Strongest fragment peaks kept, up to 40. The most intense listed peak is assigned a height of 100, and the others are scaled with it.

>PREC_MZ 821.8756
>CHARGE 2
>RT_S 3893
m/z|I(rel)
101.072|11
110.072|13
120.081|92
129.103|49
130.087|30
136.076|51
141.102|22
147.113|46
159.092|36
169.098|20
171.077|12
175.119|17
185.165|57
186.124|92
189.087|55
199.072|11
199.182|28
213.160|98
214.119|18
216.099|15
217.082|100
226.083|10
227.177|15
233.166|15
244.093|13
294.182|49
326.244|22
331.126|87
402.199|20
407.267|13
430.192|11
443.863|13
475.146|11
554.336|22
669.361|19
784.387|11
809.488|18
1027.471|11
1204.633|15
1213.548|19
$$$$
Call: SENVWENDDFIFK
Confidence in the match: very high
PTMs: none | Chemical formula: C75H103N17O25 | Precursor error: +3.4 ppm | Protein match: Leucine-rich repeat domain-containing protein (HMPREF9195_01438, A0AA87NLN1)
Annotation: 147.113 = y(1) | 294.182 = y(2) | 407.267 = y(3) | 554.336 = y(4) | 669.361 = y(5) | 784.387 = y(6) | 1027.471 = y(8) | 1213.548 = y(9) | 217.082 = b(2) | 331.126 = b(3) | 430.192 = b(4) | 129.103 = y(1)-H2O | 130.087 = y(1)-NH3 | 199.072 = b(2)-H2O | 189.087 = a(2) | 402.199 = a(4) | 186.124 = internal NV-CO | 214.119 = internal NV | 216.099 = internal EN-CO | 226.083 = internal EN-H2O | 244.093 = internal EN | 120.081 = immonium F | 159.092 = immonium W

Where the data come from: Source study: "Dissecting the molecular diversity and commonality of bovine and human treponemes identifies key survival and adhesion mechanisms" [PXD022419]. Experimental condition: material: cell pellet. The proteins were cleaved with trypsin. The instrument in this experiment was Q Exactive.